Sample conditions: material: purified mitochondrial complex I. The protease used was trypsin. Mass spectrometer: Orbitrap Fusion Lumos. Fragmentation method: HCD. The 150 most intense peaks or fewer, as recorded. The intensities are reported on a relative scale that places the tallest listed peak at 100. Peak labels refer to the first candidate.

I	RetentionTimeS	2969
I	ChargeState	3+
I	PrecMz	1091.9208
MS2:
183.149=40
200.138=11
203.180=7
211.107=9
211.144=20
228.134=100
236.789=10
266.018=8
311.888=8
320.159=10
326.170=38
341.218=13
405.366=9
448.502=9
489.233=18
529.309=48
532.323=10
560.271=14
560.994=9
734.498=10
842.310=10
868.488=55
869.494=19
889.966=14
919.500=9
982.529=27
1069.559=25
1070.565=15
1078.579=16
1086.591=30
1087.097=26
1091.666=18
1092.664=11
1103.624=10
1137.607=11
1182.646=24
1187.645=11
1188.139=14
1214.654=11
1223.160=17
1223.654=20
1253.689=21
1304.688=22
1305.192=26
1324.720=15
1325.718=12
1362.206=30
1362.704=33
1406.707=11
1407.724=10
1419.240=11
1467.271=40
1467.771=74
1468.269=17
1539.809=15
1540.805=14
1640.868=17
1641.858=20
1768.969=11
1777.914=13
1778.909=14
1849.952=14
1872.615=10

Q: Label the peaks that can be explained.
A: 228.134 b2, 1467.771 y28 2+ M+1, 868.488 y8, 529.309 y5, 1467.271 y28 2+, 183.149 internal LP-CO, 326.170 internal PID, 1362.704 y26 2+ M+1, 1362.206 y26 2+, 1086.591 y21 2+, 982.529 y9, 1087.097 y21 2+ M+1, 1305.192 y25 2+ M+1, 1069.559 y10, 1182.646 y11, 1304.688 y25 2+, 1253.689 y12, 211.144 internal LP, 1223.654 y24 2+ M+1, 1641.858 y16 M+1, 869.494 y8 M+1, 489.233 internal PIDY, 1468.269 y28 2+ M+2, 1223.160 y24 2+, 1640.868 y16, 1539.809 y15, 1070.565 y10 M+1, 1324.720 y13, 560.271 internal PIDYA, 1188.139 y23 2+ M+1, 1778.909 y17 M+1, 1540.805 y15 M+1, 341.218 b3, 1777.914 y17, 1325.718 y13 M+1, 1137.607 b22-H2O 2+, 1187.645 y23 2+, 1214.654 y24-NH3 2+, 200.138 a2, 532.323 internal PLLAH, 211.107 b2-NH3

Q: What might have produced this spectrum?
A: LNLPIDYATTPLLAHTSQAALSNPELPASVR
Confidence: 0.99

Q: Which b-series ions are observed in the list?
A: b2 and b3.